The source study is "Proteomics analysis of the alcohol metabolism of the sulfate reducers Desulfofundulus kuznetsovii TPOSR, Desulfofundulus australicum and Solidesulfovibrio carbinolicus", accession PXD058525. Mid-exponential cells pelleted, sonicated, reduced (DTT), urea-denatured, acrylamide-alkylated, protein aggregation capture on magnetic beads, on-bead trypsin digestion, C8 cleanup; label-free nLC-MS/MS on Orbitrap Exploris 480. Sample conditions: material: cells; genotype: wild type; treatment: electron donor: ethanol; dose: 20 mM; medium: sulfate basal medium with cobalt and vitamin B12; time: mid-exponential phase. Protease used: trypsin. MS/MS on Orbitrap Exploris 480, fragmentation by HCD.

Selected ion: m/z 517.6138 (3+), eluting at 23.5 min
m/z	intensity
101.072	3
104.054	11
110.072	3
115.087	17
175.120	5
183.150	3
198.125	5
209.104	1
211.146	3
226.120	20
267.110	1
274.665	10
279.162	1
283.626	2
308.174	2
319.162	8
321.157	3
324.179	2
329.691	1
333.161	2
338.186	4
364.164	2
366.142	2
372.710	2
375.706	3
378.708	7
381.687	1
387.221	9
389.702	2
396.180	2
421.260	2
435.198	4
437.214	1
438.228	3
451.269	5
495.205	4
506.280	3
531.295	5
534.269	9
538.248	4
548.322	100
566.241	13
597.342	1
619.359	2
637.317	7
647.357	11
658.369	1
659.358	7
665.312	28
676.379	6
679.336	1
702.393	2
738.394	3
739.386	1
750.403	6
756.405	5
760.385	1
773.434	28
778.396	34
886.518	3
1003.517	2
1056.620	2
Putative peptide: MPEHAVLPQPLYR - 99%
Theoretical neutral mass: 1549.8075 Da
Bonds covered: 10 of 12
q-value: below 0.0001
From protein: NAD(P)H-dependent oxidoreductase subunit E (C3Y92_00825, A0A4P6HX88)
Observed mass: 1549.820 Da
Fragment assignments:
- 175.120: y1
- 338.186: y2
- 451.269: y3
- 548.322: y4
- 274.665: y4++
- 676.379: y5
- 773.434: y6
- 387.221: y6++
- 886.518: y7
- 1056.620: y9
- 597.342: y10++
- 495.205: b4
- 566.241: b5
- 283.626: b5++
- 665.312: b6
- 333.161: b6++
- 778.396: b7
- 389.702: b7++
- 438.228: b8++
- 1003.517: b9
- 321.157: y2-NH3
- 531.295: y4-NH3
- 659.358: y5-NH3
- 756.405: y6-NH3
- 378.708: y6-NH3++
- 760.385: b7-H2O
- 538.248: a5
- 637.317: a6
- 750.403: a7
- 183.150: int. LP-CO
- 198.125: int. PQ-CO
- 209.104: int. HA
- 211.146: int. LP
- 226.120: int. PQ
- 267.110: int. EH
- 308.174: int. HAV
- 364.164: int. PEH
- 421.260: int. HAVL
- 435.198: int. PEHA
- 437.214: int. EHAV
- 534.269: int. PEHAV
- 647.357: int. PEHAVL
- 101.072: imm Q
- 104.054: imm M
- 110.072: imm H